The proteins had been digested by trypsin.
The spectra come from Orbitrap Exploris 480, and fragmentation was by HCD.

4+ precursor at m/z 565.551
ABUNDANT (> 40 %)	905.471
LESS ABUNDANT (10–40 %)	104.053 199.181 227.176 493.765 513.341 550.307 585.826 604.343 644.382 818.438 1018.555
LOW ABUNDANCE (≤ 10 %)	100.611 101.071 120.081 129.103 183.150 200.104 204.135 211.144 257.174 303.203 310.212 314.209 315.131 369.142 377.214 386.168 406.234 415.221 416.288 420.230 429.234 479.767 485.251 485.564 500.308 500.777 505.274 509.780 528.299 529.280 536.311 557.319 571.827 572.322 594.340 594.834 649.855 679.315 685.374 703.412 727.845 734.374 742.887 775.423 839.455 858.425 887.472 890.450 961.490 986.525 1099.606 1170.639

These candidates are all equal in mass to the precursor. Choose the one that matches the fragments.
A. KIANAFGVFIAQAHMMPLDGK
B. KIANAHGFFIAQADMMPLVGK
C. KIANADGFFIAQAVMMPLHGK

B, KIANAHGFFIAQADMMPLVGK. Count the b and y ions that match: 1 for A, 20 for B and 1 for C.

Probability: 99%
Fragment matches:
  513.341 y5
  493.765 b9(2+)
  550.307 b10(2+)
  585.826 b11(2+)
  104.053 imm(M)
  644.382 y6
  742.887 b14(2+)
  101.071 imm(Q)
  303.203 y3
  649.855 b12(2+)
  890.450 y8
  129.103 y1-H2O
  204.135 y2
  775.423 y7
  420.230 b8(2+)
  986.525 b9
  961.490 y9
  1099.606 b10
  257.174 y5(2+)
  310.212 internal-PLV
  1170.639 b11
  734.374 b14-NH3(2+)
  120.081 imm(F)
  839.455 b8
  685.374 b13(2+)
  416.288 y4
  485.251 b9-NH3(2+)
  386.168 internal-AQAD
  315.131 internal-QAD